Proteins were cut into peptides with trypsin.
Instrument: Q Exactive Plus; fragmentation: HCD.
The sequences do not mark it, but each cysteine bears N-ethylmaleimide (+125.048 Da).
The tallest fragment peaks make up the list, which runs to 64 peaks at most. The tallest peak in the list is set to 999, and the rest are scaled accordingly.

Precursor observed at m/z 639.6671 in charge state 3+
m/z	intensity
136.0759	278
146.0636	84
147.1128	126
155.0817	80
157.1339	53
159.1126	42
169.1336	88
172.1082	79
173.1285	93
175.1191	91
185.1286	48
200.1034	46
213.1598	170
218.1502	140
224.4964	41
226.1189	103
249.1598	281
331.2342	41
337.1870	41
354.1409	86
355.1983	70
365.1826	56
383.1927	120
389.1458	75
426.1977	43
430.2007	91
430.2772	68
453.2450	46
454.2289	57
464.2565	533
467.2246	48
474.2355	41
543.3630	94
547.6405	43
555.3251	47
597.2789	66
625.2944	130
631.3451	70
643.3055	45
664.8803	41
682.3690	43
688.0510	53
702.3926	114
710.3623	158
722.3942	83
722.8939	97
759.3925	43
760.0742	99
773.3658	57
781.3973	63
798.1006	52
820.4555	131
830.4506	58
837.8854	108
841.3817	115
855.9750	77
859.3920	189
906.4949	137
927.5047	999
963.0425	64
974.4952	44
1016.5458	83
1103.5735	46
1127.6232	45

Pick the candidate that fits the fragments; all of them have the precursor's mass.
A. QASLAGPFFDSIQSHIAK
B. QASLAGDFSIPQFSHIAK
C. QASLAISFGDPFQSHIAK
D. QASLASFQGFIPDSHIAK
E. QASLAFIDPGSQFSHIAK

B.

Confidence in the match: 0.99
Peak annotations:
- y(8), 927.5047
- y(8)^2+, 464.2565
- b(9)-H2O, 859.3920
- internal PQFSHI, 710.3623
- y(2), 218.1502
- b(7)-H2O, 625.2944
- y(1), 147.1128
- b(4)-NH3, 383.1927
- y(6), 702.3926
- internal PQ, 226.1189
- a(2), 172.1082
- internal PQFSH, 597.2789
- y(7), 830.4506
- b(5)-NH3, 454.2289
- internal LA-CO, 157.1339
- internal LA, 185.1286
- y(5), 555.3251
- b(2), 200.1034
- b(5)-H2O, 453.2450
- y(10), 1127.6232
- b(7), 643.3055
- y(14)^2+, 759.3925
- y(3), 331.2342